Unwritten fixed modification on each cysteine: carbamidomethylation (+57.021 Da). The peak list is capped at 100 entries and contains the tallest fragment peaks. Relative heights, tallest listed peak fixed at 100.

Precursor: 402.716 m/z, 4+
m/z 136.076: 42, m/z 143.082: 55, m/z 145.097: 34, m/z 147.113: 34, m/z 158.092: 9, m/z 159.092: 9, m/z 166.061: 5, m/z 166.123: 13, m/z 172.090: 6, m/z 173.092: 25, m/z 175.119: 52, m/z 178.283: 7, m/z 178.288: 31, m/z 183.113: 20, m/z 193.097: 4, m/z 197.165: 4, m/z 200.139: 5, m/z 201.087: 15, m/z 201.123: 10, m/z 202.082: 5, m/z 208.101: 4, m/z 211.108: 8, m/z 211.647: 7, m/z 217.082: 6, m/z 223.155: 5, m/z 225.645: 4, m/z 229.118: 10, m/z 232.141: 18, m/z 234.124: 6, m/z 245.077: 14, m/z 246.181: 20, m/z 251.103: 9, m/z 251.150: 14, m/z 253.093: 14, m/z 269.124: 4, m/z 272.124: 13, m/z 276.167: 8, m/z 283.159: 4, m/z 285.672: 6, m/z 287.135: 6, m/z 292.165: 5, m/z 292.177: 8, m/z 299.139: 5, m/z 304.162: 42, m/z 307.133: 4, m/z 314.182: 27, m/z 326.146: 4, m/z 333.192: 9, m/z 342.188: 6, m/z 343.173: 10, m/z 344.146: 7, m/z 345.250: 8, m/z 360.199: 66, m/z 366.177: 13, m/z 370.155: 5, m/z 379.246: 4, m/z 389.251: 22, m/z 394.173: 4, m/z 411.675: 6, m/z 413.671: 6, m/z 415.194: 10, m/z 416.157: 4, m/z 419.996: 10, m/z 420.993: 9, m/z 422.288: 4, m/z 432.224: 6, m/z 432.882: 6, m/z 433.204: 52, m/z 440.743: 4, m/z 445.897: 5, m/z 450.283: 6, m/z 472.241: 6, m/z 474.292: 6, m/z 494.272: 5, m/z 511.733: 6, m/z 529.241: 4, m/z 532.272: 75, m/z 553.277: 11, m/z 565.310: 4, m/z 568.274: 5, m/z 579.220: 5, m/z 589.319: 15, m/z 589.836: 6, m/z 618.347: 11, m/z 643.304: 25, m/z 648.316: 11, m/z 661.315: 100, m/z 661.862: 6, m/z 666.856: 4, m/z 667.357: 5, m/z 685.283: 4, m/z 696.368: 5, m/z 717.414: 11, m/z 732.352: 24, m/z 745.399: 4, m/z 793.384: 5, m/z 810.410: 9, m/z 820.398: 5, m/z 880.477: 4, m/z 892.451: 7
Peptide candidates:
1. AKLHDYYKDEVVK, probability 0.99
Chemical formula: C74H114N18O22 | Matched intensity: 16% | Bond coverage: 11 of 12 | Organism: Escherichia coli | Neutral mass: 1606.835 Da
Assignments: 136.076 [Imm-Y], 147.113 [y1], 183.113 [b2-NH3], 200.139 [b2], 225.645 [b4 2+], 246.181 [y2], 283.159 [b5 2+], 345.250 [y3], 422.288 [a4], 432.224 [y7-NH3 2+], 440.743 [y7 2+], 450.283 [b4], 474.292 [y4], 565.310 [b5], 589.319 [y5], 648.316 [y10 2+], 717.414 [y6], 880.477 [y7]

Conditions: The sample analysed here came from Escherichia coli. Sample details: run type: fraction series; strain: K12; material: affinity pull-down eluate from cell lysate; genotype: SPA-tagged rpoB; treatment: anti-FLAG pull-down, bait RpoB; extract: sulfo-SDA crosslinked tryptic peptides, peptide size exclusion fraction; fraction: SEC fraction 11. Proteolysis was carried out with trypsin. Tandem mass spectra were obtained on Orbitrap Fusion Lumos.